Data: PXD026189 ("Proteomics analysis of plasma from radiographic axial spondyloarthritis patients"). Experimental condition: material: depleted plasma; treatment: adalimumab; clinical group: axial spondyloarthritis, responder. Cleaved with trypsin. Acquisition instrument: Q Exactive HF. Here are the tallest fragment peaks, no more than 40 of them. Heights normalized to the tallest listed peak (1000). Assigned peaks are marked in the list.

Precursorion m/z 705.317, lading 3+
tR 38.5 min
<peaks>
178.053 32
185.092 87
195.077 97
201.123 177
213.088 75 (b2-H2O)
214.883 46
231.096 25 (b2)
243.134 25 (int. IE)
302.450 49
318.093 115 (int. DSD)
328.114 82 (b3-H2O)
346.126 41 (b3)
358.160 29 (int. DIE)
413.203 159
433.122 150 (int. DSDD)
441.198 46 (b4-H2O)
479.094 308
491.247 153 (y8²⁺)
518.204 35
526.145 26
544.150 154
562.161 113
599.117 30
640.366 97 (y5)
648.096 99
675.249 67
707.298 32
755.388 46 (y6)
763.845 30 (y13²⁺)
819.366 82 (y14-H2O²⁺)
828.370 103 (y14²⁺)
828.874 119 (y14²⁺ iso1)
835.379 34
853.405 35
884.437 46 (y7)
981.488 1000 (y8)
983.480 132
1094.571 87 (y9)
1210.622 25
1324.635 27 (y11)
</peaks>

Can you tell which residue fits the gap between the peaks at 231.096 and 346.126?
The spacing of 115.030 matches aspartate (D), whose residue mass is 115.027.

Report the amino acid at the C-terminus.
The residue is lysine (K).

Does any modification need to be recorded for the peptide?
None.

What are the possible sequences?
ETDIEDSDDIPEDTTYKK (confidence 99%)

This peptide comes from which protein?
Coagulation factor V (F5, P12259), residues 1600 to 1617.

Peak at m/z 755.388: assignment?
For m/z 755.388, the assignment is y6: the last 6 residues (DTTYKK), charge 1+.

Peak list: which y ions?
y5, y6, y7, y8, y9, y11, y13 and y14.